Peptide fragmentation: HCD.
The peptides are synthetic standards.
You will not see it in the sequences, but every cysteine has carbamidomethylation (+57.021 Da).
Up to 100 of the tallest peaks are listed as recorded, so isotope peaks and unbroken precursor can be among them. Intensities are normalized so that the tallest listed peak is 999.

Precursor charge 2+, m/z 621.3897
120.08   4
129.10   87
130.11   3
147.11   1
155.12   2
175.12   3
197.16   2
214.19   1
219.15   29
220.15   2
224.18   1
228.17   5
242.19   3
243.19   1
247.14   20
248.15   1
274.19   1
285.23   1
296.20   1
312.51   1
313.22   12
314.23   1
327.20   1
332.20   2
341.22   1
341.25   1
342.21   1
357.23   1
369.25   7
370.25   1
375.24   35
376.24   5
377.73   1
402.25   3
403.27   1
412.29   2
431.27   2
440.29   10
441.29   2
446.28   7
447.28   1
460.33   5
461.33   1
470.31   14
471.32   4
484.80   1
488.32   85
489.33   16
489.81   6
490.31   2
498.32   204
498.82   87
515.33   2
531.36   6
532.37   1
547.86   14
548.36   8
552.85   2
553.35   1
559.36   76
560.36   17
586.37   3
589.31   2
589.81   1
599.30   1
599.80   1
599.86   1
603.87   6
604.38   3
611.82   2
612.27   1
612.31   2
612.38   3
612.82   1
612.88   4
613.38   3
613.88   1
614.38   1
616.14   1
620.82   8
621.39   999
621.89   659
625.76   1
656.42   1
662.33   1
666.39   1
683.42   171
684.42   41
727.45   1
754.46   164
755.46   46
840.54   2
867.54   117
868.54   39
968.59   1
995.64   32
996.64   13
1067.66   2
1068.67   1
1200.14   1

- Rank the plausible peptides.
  {"FVKIAPAIQVR": 0.99}

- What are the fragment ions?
  120.08 imm(F), 175.12 y1, 214.19 internal KI-CO, 219.15 a2, 220.15 a2 13C, 228.17 internal VK, 242.19 internal KI, 243.19 internal KI 13C, 247.14 b2, 248.15 b2 13C, 274.19 y2, 313.22 internal KIA, 314.23 internal KIA 13C, 341.22 internal IQV, 341.25 internal VKI, 342.21 y6++, 357.23 b3-H2O, 375.24 b3, 376.24 b3 13C, 377.73 y7++, 402.25 y3, 412.29 internal VKIA, 460.33 a4, 461.33 a4 13C, 470.31 b4-H2O, 471.32 b4-H2O 13C, 484.80 b9++, 488.32 b4, 489.33 b4 13C, 489.81 y9-NH3++, 490.31 y9-NH3++ 13C, 498.32 y9++, 498.82 y9++ 13C, 515.33 y4, 531.36 a5, 532.37 a5 13C, 547.86 y10++, 548.36 y10++ 13C, 559.36 b5, 560.36 b5 13C, 586.37 y5, 612.38 parent-H2O++, 612.88 parent-NH3++, 613.38 parent-NH3++ 13C, 613.88 parent-NH3++ 13C2, 621.39 parent++, 621.89 parent++ 13C, 656.42 b6, 666.39 y6-NH3, 683.42 y6, 684.42 y6 13C, 727.45 b7, 754.46 y7, 755.46 y7 13C, 840.54 b8, 867.54 y8, 868.54 y8 13C, 968.59 b9, 995.64 y9, 996.64 y9 13C, 1067.66 b10, 1068.67 b10 13C

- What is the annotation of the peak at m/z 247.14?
  m/z 247.14 corresponds to b2, i.e. the first 2 residues (FV), charge 1+.

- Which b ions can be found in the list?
  b2, b3, b4, b5, b6, b7, b8, b9 and b10.

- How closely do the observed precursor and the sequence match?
  The expected m/z is 621.3901, making the error -0.6 ppm.